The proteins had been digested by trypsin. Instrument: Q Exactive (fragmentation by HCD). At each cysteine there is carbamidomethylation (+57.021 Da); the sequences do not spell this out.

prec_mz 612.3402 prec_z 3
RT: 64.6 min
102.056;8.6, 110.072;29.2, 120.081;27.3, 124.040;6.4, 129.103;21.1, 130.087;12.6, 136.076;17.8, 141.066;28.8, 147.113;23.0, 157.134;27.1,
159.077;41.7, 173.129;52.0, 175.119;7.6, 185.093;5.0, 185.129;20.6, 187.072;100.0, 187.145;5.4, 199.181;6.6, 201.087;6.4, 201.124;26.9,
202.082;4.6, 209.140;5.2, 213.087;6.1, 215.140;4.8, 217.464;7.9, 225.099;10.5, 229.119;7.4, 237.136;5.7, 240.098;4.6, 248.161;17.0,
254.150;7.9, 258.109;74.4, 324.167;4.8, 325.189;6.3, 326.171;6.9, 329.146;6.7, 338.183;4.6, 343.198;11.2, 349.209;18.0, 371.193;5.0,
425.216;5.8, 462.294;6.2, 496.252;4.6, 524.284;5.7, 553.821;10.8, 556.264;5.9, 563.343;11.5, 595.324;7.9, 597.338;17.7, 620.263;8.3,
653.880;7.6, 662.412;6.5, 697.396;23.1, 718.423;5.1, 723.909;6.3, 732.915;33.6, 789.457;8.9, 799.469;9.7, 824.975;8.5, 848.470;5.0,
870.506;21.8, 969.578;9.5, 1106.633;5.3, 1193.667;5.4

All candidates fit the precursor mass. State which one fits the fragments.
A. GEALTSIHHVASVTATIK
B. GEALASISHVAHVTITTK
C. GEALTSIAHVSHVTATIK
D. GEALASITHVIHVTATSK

B, GEALASISHVAHVTITTK.

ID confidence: 0.99
Peaks accounted for:
b2	187.072
b3	258.109
int. SI-CO	173.129
a2	159.077
y14²⁺	732.915
imm. H	110.072
int. AL-CO	157.134
int. SI	201.124
y13²⁺	697.396
y1	147.113
y8	870.506
y1-H2O	129.103
int. AL	185.129
y3	349.209
y11²⁺	597.338
y2	248.161
y1-NH3	130.087
y5	563.343
a4	343.198
y10²⁺	553.821
int. SH	225.099
y7	799.469
y9	969.578
y15²⁺	789.457
imm. E	102.056
y16²⁺	824.975
y12²⁺	653.880
y6	662.412
int. EA	201.087
y14-H2O²⁺	723.909
y4	462.294
int. SISH	425.216
int. HV	237.136
y11	1193.667
int. TI-CO	187.145
y10	1106.633
int. HV-CO	209.140
b4	371.193
int. SHV	324.167
int. TI	215.140
int. ISH	338.183
b3-H2O	240.098